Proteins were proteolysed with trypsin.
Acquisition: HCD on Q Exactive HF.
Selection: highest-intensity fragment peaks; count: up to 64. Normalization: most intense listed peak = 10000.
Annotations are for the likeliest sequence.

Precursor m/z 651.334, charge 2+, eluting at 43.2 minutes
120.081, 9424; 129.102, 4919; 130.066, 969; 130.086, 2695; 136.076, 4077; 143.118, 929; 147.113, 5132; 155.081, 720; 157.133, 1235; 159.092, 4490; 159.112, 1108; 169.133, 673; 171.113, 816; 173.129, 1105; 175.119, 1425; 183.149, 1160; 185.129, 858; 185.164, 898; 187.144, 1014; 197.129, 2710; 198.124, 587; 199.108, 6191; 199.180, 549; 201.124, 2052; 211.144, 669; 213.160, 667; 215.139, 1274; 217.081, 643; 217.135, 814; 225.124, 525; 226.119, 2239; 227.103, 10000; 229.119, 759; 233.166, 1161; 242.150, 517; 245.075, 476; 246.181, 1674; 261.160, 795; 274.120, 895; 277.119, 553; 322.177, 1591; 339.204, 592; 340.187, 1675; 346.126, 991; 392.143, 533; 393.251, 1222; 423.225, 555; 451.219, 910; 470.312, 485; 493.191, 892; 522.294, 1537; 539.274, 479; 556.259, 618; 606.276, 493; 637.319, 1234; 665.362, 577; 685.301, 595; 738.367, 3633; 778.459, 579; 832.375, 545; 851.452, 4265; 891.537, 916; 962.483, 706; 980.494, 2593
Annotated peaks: 147.113 y1 | 246.181 y2 | 393.251 y3 | 522.294 y4 | 637.319 y5 | 738.367 y6 | 851.452 y7 | 980.494 y8 | 539.274 y9++ | 225.124 b2 | 322.177 b3 | 451.219 b4 | 129.102 y1-H2O | 130.086 y1-NH3 | 962.483 y8-H2O | 197.129 a2 | 423.225 a4 | 340.187 int. LPE | 346.126 int. TDE | 392.143 int. DEF | 493.191 int. TDEF | 556.259 int. PELTD | 685.301 int. PELTDE | 120.081 imm. F
ID: [Gln->pyro-Glu]-QLPELTDEFVK [confident]
Modified residues: cyclisation to pyroglutamate on the N-terminus
Formula: C60H92N12O20
Calculated monoisotopic mass: 1300.6551 Da
Precursor neutral mass: 1300.653 Da